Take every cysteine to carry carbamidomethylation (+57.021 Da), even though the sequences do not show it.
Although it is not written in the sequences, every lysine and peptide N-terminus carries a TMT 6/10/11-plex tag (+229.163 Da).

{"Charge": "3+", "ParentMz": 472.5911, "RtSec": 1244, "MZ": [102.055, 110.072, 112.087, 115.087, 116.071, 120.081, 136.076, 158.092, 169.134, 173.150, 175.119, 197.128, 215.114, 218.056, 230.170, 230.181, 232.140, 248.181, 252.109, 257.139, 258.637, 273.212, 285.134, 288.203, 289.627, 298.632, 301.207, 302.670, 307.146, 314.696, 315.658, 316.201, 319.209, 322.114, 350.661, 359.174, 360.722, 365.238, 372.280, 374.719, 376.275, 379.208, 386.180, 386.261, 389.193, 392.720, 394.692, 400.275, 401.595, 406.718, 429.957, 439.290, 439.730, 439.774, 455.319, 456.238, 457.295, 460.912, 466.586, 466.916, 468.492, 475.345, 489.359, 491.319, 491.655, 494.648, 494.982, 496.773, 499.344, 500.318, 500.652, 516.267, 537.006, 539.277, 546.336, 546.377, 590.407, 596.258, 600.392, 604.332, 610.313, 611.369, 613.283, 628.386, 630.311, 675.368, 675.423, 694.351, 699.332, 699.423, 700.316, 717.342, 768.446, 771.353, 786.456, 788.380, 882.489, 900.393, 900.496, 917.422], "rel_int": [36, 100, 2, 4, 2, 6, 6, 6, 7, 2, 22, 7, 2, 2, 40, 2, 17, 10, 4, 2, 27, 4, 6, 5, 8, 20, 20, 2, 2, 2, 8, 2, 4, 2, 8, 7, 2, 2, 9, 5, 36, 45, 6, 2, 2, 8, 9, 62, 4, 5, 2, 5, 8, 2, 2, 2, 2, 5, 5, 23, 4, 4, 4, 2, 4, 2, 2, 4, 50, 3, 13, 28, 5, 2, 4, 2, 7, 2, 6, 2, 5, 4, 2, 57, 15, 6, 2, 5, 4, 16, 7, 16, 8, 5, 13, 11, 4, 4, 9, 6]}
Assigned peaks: {"y1 +R": 175.12, "y2 +G": 232.14, "b1 +A": 301.21, "b2 +V": 400.28, "b3 +V": 499.34, "b4 +Q[+0.9840]": 628.39, "b5 +A": 699.42, "y1-17": 158.09, "y2-17": 215.11, "y8-17^2": 386.18, "a1": 273.21, "a2": 372.28, "a4": 600.39, "parent-18^3": 466.59, "parent-17^3": 466.92, "immonium E": 102.06, "immonium R-17": 112.09, "tag ion": 230.17}
Best candidate: AVVQ[+0.9840]AGVQ[+0.9840]AEGR - 90%
Modified residues: deamidation on Q4 and deamidation on Q8
Chemical formula: C57[13C]4H103N16[15N]O21
Monoisotopic mass: 1414.7619 Da
Explained intensity: 38%
Measured neutral mass: 1414.751 Da
Order taken from the database: G6-E10

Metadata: Species sampled: Eriocheir sinensis. Proteome profiling of the androgenic gland of the Chinese mitten crab, part of a genome project that combined multiple omics to study sexual development. Androgenic gland samples from three crabs were analysed with no experimental groups. Experimental condition: material: androgenic gland. Proteolysis was carried out with trypsin. The instrument in this experiment was Q Exactive HF; ions were fragmented by HCD.